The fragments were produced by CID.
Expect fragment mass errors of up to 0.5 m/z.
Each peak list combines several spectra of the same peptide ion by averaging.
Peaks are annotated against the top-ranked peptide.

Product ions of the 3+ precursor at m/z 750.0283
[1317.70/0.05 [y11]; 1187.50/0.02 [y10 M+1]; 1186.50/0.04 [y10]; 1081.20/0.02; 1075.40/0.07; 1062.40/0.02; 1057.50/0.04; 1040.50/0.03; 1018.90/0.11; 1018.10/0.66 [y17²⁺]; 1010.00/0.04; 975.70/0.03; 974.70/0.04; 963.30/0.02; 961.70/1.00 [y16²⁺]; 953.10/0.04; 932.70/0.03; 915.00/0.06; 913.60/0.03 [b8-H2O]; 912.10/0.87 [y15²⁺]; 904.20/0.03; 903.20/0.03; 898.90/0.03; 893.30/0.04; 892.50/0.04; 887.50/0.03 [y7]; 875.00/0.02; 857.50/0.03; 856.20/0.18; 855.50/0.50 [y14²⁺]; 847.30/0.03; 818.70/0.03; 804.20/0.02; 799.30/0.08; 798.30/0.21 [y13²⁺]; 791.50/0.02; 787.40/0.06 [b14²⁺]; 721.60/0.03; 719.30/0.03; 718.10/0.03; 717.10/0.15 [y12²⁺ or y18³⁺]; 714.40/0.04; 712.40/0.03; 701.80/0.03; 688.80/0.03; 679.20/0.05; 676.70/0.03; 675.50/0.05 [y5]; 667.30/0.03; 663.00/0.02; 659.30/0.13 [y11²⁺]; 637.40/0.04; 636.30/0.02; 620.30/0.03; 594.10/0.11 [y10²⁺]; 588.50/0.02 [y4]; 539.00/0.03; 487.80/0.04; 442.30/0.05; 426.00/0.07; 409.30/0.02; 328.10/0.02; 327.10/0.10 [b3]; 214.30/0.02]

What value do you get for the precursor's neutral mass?
Take the m/z, subtract 1.00728, multiply what remains by 3, and you get 2247.063 Da.

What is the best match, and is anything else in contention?
  VNIVINYDMPDSPDSYLHR (99%)

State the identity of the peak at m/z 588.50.
Ion: y4. m/z: 588.50. Corresponds to the last 4 residues (YLHR), charge 1+.

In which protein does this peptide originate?
ATP-dependent RNA helicase uap56 (uap56, O13792), residues 364 to 382.

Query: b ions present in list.
b3 and b14.